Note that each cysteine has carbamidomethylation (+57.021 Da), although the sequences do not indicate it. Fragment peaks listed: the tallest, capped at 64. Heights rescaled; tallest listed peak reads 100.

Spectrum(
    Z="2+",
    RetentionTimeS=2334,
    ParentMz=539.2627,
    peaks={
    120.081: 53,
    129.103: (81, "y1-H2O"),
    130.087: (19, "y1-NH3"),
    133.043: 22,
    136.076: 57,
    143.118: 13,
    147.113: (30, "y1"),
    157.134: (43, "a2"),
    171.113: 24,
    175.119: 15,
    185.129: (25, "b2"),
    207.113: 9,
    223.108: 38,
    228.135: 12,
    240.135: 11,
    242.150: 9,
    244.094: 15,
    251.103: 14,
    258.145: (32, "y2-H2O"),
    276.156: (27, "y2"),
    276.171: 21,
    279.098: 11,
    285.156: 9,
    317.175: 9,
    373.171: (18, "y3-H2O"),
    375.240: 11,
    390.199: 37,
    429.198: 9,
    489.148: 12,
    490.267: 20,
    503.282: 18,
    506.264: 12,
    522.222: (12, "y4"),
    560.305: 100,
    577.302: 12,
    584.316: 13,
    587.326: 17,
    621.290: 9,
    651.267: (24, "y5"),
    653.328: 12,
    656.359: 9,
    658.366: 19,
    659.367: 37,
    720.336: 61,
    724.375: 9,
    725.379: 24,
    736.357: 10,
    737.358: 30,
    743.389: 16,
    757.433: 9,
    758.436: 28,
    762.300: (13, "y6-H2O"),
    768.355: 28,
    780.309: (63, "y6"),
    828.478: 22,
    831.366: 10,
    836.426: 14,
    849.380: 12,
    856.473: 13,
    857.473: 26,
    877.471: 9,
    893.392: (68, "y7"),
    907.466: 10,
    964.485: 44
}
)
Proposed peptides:
  ALIEEMDEK (confident, 99%)
Precursor mass error: +4.5 ppm | Share of listed intensity explained: 30% | Bond coverage: 6 of 8 | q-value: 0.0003 | Measured neutral mass: 1076.511 Da | Order not fixed by the main ion series: A1-L2, M6-D7
Another precursor seems to contribute: FKVDYDECGLNEK, 3+, precursor 539.58. Ions: 276.171 (b2), 375.240 (b3), 390.199 (y3), 490.267 (b4), 503.282 (y4), 560.305 (y5), 653.328 (b5), 720.336 (y6), 768.355 (b6), 849.380 (y7)

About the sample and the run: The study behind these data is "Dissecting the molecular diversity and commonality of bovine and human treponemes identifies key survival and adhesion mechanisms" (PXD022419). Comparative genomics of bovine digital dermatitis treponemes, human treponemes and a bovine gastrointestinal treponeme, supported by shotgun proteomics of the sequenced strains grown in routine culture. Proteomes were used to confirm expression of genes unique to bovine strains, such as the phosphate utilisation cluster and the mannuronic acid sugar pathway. The sample: organism: Treponema phagedenis; material: cell pellet. Protein cleavage by trypsin. Recorded on Q Exactive.